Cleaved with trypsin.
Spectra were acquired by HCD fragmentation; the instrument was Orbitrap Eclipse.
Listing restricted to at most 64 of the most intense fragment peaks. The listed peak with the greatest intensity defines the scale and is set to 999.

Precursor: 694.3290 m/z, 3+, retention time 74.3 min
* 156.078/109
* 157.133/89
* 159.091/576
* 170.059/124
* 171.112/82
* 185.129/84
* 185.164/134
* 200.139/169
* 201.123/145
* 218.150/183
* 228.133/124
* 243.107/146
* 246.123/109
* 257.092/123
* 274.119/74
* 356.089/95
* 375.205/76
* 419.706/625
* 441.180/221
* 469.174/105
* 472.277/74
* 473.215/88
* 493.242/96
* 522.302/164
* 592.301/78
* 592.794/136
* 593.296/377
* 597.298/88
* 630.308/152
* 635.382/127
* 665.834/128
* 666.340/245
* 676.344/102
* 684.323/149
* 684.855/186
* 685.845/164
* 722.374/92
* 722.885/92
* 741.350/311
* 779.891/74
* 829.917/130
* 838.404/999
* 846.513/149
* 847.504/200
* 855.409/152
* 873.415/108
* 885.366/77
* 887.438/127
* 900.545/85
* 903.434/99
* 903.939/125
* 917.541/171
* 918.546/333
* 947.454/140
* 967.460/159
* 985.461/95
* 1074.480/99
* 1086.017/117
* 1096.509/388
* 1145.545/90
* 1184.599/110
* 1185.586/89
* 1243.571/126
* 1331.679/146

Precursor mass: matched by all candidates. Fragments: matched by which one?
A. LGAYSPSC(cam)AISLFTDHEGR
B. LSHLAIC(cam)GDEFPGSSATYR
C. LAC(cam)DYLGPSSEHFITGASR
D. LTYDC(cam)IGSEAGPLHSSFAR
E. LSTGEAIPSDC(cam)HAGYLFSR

B. Matched fragment ions of the b and y series: 1 for A, 13 for B, 1 for C, 0 for D and 2 for E.

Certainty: 99%
Matched peaks: y8 (838.40) | y8^2+ (419.71) | b10 (1096.51) | y7 (741.35) | b5 (522.30) | b9 (967.46) | y6 (684.32) | b2 (201.12) | b6 (635.38) | b11 (1243.57) | y9^2+ (493.24) | y9 (985.46) | y5 (597.30)